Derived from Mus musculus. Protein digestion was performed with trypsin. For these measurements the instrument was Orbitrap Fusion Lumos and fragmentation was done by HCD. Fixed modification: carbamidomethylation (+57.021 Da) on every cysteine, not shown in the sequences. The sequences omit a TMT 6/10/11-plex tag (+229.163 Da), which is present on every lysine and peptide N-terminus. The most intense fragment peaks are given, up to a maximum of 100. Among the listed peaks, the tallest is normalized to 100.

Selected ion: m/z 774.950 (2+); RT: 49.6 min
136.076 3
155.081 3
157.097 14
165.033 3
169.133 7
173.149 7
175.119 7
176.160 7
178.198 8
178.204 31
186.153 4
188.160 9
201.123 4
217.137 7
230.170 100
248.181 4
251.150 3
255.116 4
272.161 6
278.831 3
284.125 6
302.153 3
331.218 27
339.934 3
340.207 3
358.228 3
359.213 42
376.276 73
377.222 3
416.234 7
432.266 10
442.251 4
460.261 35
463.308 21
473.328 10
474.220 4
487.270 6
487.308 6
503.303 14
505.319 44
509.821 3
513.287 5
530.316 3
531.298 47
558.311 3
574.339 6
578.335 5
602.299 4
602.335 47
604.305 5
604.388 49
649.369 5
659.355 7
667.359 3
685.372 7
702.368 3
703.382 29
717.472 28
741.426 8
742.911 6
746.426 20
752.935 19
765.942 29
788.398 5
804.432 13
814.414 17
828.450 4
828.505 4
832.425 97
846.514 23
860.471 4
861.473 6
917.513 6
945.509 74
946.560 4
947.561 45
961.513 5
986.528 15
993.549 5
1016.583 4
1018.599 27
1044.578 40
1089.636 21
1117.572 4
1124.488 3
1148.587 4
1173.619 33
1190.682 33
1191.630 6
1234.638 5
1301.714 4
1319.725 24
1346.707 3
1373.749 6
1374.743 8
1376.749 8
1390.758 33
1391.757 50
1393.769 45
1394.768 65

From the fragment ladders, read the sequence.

The precursor appears at m/z 774.950 with charge 2+; its neutral mass is 1547.885 Da.

We read the y series from the C-terminus, starting from water plus a proton (19.018):
y1 376.276: +357.258 = K(+229.16)
y2 505.319: +129.043 = E
y3 604.388: +99.069 = V
y4 717.472: +113.084 = L/I
y5 846.514: +129.042 = E
y6 947.561: +101.047 = T
y7 1018.599: +71.038 = A
y8 1089.636: +71.037 = A
y9 1190.682: +101.046 = T
From: last y ion; to: whole peptide (MH+); difference: 358.21 = E with the terminal +229.16

Reading the b ions from the N-terminus, with a proton (1.007) as the start:
b1 359.213: +358.206 = E with the terminal +229.16
b2 460.261: +101.048 = T
b3 531.298: +71.037 = A
b4 602.335: +71.037 = A
b5 703.382: +101.047 = T
b6 832.425: +129.043 = E
b7 945.509: +113.084 = L/I
b8 1044.578: +99.069 = V
b9 1173.619: +129.041 = E
Last b -> MH+ - H2O (whole peptide): 357.26 = K(+229.16)

The assignment is ETAATEIVEK, and calculation gives its mass as 1547.881 Da. These steps cannot tell L from I.

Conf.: 99%
Labelled peaks: 230.170 whole tag, 331.218 a1, 359.213 b1, 376.276 y1, 432.266 a2, 442.251 b2-H2O, 460.261 b2, 487.308 y2-H2O, 503.303 a3, 505.319 y2, 513.287 b3-H2O, 531.298 b3, 574.339 a4, 602.335 b4, 604.388 y3, 685.372 b5-H2O, 703.382 b5, 717.472 y4, 765.942 prec-H2O^2, 804.432 a6, 814.414 b6-H2O, 828.505 y5-H2O, 832.425 b6, 846.514 y5, 917.513 a7, 945.509 b7, 947.561 y6, 1016.583 a8, 1018.599 y7, 1044.578 b8, 1089.636 y8, 1173.619 b9, 1190.682 y9